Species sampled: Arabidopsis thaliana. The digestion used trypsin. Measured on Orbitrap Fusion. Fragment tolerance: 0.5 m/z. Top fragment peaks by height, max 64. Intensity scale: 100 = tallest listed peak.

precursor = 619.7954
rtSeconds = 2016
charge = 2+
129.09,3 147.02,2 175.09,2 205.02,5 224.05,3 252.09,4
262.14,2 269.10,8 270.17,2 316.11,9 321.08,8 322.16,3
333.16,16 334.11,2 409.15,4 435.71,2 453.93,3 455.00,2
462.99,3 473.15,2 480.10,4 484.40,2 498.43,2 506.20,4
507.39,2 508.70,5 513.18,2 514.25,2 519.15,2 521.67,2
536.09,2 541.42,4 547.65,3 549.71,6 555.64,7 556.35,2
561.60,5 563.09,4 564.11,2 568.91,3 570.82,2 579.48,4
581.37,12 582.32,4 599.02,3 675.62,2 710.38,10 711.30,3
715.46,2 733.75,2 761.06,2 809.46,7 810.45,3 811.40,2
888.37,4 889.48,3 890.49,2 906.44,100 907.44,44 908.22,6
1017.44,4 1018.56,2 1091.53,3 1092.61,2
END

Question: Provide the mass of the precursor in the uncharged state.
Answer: The value is 1237.576 Da, the product of (m/z − 1.00728) and 2.

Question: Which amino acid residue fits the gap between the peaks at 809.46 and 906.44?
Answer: Gap of 96.98 observed, consistent with residue mass 97.05 for proline (P).

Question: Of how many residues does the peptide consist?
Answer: 11 residues.

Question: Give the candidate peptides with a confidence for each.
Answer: M[+15.9949]GQPVETAFSR
Confidence in the match: 99%
Lower-ranked matches: none close

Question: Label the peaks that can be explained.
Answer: y1 175.09, b2 205.02, y2 262.14, b3-NH3 316.11, b3 333.16, y3 409.15, y5 581.37, y5 iso1 582.32, y6 710.38, y6 iso1 711.30, y7 809.46, y7 iso1 810.45, y8-H2O 888.37, y8 906.44, y8 iso1 907.44, y9-NH3 1017.44, y9-NH3 iso1 1018.56, y10 1091.53, y10 iso1 1092.61

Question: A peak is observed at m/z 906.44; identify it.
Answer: m/z 906.44 corresponds to y8, i.e. the last 8 residues (PVETAFSR), charge 1+.

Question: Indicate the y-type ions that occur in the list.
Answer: y1, y2, y3, y5, y6, y7, y8 and y10.